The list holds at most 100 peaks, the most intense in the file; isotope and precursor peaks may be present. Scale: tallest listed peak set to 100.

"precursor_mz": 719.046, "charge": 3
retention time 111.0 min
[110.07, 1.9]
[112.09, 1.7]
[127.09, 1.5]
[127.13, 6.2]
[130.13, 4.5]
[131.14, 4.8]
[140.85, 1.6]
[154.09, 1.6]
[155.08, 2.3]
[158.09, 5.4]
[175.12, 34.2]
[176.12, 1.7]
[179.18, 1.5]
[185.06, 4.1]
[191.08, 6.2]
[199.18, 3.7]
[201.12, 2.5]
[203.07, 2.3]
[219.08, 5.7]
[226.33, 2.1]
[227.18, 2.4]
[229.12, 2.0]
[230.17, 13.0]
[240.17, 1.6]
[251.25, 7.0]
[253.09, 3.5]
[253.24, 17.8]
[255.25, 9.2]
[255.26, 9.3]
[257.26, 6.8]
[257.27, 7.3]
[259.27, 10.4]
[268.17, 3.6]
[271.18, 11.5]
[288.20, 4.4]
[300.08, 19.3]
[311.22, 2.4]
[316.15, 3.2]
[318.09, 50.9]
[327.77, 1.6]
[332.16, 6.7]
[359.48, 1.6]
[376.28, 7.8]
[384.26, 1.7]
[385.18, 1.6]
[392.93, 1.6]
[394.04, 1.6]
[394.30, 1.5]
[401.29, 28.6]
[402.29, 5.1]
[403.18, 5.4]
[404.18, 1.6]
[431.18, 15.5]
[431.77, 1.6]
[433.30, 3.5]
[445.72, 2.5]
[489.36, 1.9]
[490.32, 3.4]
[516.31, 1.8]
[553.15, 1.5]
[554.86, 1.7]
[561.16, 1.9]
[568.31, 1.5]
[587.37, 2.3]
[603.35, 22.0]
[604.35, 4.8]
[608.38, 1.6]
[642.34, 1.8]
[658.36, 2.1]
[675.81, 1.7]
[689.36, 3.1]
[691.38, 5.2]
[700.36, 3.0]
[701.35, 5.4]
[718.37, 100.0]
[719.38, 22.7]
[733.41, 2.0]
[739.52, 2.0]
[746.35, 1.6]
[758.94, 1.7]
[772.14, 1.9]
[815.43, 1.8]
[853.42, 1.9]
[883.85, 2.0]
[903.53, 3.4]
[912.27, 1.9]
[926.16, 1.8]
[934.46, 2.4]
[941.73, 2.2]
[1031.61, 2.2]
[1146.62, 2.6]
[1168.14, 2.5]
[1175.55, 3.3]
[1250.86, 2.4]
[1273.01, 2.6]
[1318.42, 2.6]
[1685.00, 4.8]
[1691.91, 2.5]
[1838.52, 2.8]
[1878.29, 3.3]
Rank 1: M(+15.99)ALVGLGVDHDQLVEEGK(+229.16)
Match probability: 80%
Other possibilities: nothing close
Explained peaks: 110.07: imm(H); 127.13: reporter; 130.13: reporter; 131.14: reporter; 155.08: b(2)-CH4SO; 191.08: a(2); 219.08: b(2); 230.17: cleaved tag; 268.17: b(3)-CH4SO; 332.16: b(3); 376.28: y(1); 433.30: y(2); 642.34: y(9) 2+; 658.36: b(7); 691.38: y(4); 903.53: y(6); 1146.62: y(8)

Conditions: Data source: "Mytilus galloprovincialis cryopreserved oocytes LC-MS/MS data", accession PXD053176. Sample species: Mytilus galloprovincialis. Conditions of this sample: material: oocytes; multiplexed conditions: seawater control, DMSO 1.5 M, ethylene glycol 1.5 M, each cryoprotectant with flash freezing or monitored slow freezing; fraction: 2. The protease used was trypsin. Spectra were acquired on LTQ Orbitrap Elite.